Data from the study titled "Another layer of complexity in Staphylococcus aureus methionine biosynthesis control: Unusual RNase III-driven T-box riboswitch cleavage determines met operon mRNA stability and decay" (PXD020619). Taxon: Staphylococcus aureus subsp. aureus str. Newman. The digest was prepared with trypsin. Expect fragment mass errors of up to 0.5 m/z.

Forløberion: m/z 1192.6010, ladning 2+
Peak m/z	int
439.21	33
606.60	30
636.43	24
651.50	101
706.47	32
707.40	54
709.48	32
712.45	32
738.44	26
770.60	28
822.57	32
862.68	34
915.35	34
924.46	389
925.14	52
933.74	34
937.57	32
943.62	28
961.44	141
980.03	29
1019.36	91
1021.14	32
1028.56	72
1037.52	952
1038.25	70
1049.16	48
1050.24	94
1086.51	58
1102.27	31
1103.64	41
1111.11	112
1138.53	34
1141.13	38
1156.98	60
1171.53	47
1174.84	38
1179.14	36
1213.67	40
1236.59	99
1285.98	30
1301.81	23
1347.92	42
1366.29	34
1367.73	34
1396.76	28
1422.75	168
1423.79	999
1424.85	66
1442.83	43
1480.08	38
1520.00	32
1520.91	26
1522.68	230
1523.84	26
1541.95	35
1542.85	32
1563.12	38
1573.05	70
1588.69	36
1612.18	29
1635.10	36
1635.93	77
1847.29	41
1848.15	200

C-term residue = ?
R = arginine.

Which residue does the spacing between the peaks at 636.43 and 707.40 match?
The separation is 70.97, consistent with alanine (A) at residue mass 71.04.

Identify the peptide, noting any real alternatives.
1. YFPEPDIVPLYIDDAWK[Label:13C(6)15N(2)]ER[Label:13C(6)15N(4)] | 99%

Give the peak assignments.
y4 = 636.43 | y5 = 707.40 | y11++ = 712.45 | y6 = 822.57 | y15++ = 924.46 | y7 = 937.57 | b8-H2O = 943.62 | b8 = 961.44 | y17++ = 1037.52 | y8 = 1050.24 | y18++ = 1111.11 | b10 = 1171.53 | y9 = 1213.67 | y11 = 1423.79 | y11 M+1 = 1424.85 | y12 = 1522.68 | y12 M+1 = 1523.84 | y13 = 1635.93 | y15 = 1848.15

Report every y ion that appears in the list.
y4, y5, y6, y7, y8, y9, y11, y12, y13, y15, y17 and y18.